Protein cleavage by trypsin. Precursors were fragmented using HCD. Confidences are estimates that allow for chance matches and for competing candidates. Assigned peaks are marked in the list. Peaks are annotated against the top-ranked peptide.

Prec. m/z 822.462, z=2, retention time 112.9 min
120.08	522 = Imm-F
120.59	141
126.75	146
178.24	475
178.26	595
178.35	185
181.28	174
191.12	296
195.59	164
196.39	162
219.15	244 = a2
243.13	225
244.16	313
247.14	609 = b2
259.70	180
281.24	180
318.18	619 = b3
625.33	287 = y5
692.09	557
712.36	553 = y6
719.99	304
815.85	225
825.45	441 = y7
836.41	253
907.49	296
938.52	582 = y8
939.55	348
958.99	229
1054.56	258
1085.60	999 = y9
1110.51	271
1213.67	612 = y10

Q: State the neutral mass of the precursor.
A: 1642.909 Da, from (m/z − 1.00728) × 2.

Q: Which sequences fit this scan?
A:
- VFALQFIISSLSYR - very strong

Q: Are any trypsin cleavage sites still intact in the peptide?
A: Count: 0.

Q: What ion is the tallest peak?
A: mz=1085.60; ion=y9; description=the last 9 residues (FIISSLSYR), charge 1+

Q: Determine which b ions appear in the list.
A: b2 and b3.

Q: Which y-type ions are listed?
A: y5, y6, y7, y8, y9 and y10.